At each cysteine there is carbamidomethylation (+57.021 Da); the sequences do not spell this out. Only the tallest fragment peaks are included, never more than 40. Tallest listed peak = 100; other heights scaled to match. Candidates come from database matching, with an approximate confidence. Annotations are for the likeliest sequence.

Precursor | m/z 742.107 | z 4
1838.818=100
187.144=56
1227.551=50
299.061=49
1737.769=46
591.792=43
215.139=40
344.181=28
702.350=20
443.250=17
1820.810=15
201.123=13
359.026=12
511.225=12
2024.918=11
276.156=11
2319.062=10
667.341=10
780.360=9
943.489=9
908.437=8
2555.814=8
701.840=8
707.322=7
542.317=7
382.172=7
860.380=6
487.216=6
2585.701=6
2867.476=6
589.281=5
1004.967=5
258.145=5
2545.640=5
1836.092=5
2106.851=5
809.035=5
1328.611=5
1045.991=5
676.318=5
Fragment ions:
276.156 y2
589.281 y5
676.318 y6
1227.551 y10
1328.611 y11
1737.769 y16
1838.818 y17
2024.918 y19
215.139 b2
344.181 b3
443.250 b4
542.317 b5
258.145 y2-H2O
860.380 y16-H2O^2+
1820.810 y17-H2O
2319.062 y22-H2O
187.144 a2
201.123 internal VT
Match: TLEVVSPSQSVTGSAGHTPYYQSPTDEK, 90%
Elemental formula: C128H197N33O48; Calculated mass: 2964.3989 Da; Bonds covered: 12 of 27; Source protein: Microtubule-associated protein 1B (Map1b, P14873); Position in protein: 1312-1339; Order not fixed by the main ion series: T1-L2, S6-Q9, S10-V11, G13-H17, P19-Q22, P24-D26, E27-K28

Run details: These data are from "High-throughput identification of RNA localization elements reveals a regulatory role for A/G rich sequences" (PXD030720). The sample originates from Mus musculus. The sample: material: RNA pull-down eluate from differentiated neuronal cell lysate; extract: desthiobiotinylated RNA affinity purification. Protease: trypsin. Spectrometer: Q Exactive HF. The peak lists were processed by MaxQuant, which moves fragments of known charge to their 1+ m/z.